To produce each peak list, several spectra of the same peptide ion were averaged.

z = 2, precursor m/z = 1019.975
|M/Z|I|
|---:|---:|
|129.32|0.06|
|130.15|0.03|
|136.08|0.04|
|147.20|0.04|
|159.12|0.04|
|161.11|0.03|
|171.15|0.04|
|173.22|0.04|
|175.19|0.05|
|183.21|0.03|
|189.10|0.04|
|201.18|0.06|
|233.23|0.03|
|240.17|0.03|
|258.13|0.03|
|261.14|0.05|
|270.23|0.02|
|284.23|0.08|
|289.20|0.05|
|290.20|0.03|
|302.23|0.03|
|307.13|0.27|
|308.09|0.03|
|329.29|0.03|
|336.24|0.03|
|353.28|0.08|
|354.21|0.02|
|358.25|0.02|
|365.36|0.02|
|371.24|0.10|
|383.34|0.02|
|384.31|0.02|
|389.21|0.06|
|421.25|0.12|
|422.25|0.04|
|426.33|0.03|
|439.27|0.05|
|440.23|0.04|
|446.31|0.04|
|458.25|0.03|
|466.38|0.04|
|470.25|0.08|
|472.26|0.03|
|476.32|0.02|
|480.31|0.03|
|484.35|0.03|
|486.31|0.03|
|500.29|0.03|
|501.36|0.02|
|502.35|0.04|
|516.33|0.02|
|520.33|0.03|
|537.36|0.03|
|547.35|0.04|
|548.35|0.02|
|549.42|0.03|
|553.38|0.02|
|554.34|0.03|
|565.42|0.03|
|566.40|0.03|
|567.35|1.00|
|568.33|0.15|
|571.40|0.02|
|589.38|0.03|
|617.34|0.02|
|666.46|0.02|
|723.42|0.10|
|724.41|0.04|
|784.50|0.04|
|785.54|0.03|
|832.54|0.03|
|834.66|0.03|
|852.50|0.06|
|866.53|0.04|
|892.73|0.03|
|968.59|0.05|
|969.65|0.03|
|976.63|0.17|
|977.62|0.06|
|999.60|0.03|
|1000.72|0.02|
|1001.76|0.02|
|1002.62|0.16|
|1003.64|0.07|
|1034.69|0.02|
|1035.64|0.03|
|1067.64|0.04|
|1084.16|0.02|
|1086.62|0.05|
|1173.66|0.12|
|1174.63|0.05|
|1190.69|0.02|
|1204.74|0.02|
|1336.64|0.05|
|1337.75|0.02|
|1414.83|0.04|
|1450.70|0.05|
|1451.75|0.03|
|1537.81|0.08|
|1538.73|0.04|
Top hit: STLSLSNYSSFEGVPYC(cam)K (prob. 99%)
Calculated monoisotopic mass: 2037.9354 Da
Cleavages seen: 17 of 17
Order taken from the database: none
Interpreted peaks:
m/z 136.08: Y immonium
m/z 147.20: y1+
m/z 161.11: a2+
m/z 171.15: b2-H2O+
m/z 189.10: b2+
m/z 284.23: b3-H2O+
m/z 289.20: y2-H2O+
m/z 302.23: b3+
m/z 307.13: y2+
m/z 371.24: b4-H2O+
m/z 389.21: b4+
m/z 470.25: y3+
m/z 484.35: b5-H2O+
m/z 502.35: b5+
m/z 549.42: y4-H2O+
m/z 567.35: y4+
m/z 568.33: y4+ M+1
m/z 571.40: b6-H2O+
m/z 589.38: b6+
m/z 666.46: y5+
m/z 723.42: y6+
m/z 724.41: y6+ M+1
m/z 852.50: y7+
m/z 866.53: b8+
m/z 976.63: y17++
m/z 999.60: y8+
m/z 1000.72: y8+ M+1
m/z 1086.62: y9+
m/z 1173.66: y10+
m/z 1174.63: y10+ M+1
m/z 1336.64: y11+
m/z 1337.75: y11+ M+1
m/z 1450.70: y12+
m/z 1451.75: y12+ M+1
m/z 1537.81: y13+
m/z 1538.73: y13+ M+1

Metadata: The sample was obtained from Zea mays. Fragment ions were generated by HCD. Expect fragment mass errors of up to 0.5 m/z.